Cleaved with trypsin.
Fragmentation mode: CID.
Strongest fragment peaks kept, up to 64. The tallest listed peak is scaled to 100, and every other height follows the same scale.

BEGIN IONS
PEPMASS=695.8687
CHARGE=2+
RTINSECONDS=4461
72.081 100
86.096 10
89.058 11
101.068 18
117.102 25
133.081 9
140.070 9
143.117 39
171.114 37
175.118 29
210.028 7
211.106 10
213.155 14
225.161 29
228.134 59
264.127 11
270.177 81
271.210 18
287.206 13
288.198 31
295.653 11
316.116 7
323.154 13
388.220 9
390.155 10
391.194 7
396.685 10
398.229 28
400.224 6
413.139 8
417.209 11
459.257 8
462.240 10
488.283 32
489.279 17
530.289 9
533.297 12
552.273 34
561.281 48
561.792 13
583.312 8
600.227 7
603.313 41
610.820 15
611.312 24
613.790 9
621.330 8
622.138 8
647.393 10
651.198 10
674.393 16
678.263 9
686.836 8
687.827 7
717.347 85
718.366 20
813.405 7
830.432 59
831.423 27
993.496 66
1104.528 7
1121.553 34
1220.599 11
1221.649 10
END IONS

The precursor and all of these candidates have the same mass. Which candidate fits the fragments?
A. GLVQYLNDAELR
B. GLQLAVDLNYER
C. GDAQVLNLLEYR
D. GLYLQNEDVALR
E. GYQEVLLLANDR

Best fit: A

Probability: 99%
Assigned peaks:
72.081 imm. V
717.347 y6
270.177 b3
993.496 y8
228.134 int. VQ
830.432 y7
561.281 y9++
603.313 y5
143.117 a2
171.114 b2
552.273 y9-H2O++
1121.553 y9
488.283 y4
288.198 y2
175.118 y1
674.393 b6
610.820 y10++
86.096 imm. L/I
813.405 y7-NH3
1104.528 y9-NH3
391.194 int. VQY
400.224 y3-NH3